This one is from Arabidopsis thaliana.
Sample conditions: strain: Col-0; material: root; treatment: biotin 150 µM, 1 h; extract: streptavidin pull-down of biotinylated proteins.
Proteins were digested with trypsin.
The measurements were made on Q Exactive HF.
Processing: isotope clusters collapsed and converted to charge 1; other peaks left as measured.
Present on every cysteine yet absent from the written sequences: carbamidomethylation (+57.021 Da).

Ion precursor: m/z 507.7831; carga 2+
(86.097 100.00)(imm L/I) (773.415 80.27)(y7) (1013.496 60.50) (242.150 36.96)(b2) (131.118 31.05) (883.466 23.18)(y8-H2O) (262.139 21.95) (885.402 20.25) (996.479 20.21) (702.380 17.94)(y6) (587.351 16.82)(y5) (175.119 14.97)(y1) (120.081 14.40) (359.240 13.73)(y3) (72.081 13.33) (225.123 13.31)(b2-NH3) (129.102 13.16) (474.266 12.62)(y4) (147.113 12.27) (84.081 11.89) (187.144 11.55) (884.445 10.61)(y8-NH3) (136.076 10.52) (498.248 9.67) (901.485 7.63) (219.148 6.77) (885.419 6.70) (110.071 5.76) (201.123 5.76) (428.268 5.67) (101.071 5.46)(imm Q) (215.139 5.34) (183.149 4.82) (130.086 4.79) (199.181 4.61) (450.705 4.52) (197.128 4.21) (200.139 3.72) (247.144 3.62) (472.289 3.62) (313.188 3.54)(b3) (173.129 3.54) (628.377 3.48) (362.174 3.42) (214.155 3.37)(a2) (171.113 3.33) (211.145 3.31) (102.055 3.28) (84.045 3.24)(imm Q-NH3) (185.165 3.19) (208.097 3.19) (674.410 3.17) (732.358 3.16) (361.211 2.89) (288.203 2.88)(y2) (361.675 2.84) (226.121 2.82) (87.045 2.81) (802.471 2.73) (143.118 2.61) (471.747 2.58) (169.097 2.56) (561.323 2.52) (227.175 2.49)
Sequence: LQADLDAIR, 0.99
PTMs: none | Elemental formula: C43H75N13O15 | Explained intensity: 48% | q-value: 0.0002 | Neutral mass: 1013.552 Da | Order not shown by the fragments: L1-Q2